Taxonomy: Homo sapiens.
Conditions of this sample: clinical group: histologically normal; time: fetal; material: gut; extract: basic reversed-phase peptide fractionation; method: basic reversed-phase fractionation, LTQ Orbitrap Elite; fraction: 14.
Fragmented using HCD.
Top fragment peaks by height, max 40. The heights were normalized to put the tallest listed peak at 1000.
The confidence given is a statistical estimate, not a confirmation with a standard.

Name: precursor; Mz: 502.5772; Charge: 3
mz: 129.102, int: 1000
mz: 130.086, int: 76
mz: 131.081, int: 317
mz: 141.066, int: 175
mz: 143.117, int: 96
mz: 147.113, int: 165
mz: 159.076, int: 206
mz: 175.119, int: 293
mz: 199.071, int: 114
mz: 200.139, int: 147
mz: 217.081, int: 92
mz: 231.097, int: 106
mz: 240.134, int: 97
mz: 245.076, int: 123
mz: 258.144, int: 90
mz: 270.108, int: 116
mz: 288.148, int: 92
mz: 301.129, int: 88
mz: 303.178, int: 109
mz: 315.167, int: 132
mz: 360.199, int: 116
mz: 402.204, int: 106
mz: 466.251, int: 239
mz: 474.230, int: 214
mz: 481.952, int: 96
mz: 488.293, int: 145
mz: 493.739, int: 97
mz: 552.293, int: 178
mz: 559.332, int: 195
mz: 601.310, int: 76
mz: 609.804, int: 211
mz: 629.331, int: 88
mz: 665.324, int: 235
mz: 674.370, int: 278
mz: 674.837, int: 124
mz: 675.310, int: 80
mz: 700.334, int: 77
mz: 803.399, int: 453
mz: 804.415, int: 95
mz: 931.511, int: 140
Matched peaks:
ion	m/z
y1-H2O	129.10
y1-NH3	130.09
a2	131.08
b2-H2O	141.07
y1	147.11
b2	159.08
internal DT-H2O	199.07
internal AK	200.14
internal DT	217.08
internal TE	231.10
internal KE-H2O	240.13
internal ED	245.08
internal KE	258.14
b3-H2O	270.11
y7++	402.20
y8++	466.25
y4	488.29
y10++	552.29
y5	559.33
y11++	609.80
y12-H2O++	665.32
y7	803.40
Top hit: GTEDTAKEDAANRK (99%)
Mods: none
Formula: C59H100N20O26
Calculated monoisotopic mass: 1504.7118 Da
Bonds covered: 8 of 13